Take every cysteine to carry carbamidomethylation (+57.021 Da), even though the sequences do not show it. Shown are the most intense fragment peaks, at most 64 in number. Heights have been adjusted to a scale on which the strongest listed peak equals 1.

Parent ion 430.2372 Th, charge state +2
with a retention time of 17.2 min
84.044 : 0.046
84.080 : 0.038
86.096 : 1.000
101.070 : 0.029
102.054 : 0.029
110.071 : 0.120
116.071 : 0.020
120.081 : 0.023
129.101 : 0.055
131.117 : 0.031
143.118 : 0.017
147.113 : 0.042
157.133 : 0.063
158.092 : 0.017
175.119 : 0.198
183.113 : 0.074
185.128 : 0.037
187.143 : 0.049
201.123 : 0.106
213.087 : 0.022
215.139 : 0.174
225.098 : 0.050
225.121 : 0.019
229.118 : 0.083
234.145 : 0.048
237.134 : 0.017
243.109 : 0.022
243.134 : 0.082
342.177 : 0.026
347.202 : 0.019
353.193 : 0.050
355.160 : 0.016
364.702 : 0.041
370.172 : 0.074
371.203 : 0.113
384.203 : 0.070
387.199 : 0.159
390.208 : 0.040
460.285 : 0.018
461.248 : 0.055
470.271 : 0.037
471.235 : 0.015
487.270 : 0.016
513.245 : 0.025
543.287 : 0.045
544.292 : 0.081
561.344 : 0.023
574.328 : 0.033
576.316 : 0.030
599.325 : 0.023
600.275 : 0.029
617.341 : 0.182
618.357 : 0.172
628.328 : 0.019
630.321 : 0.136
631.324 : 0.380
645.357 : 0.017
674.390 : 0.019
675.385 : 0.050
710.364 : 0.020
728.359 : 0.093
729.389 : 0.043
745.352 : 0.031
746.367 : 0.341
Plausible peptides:
1) IEFVHSK 0.99
Modifications: none
Calculated mass: 858.4600 Da
Mass error: -0.1 ppm
Backbone bonds with an ion: 5 of 6
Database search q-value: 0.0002
What each peak is:
147.113  y1
234.145  y2
371.203  y3
470.271  y4
617.341  y5
243.134  b2
129.101  y1-H2O
353.193  y3-H2O
599.325  y5-H2O
225.121  b2-H2O
215.139  a2
225.098  int(HS)
237.134  int(VH)
384.203  int(FVH)
471.235  int(FVHS)
513.245  int(EFVH)
84.044  Imm-E-H2O
84.080  Imm-K-NH3
86.096  Imm-L/I
102.054  Imm-E
110.071  Imm-H
120.081  Imm-F

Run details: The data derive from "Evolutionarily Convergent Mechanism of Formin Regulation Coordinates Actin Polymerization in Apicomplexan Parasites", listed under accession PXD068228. The sample comes from Toxoplasma gondii ME49. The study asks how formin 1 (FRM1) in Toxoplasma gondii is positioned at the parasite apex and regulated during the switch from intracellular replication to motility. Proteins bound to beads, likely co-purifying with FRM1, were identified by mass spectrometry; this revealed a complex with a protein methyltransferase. Sample details: strain: ME49; extract: in-gel tryptic digest. The proteins were cleaved with trypsin. Source instrument: Orbitrap Eclipse.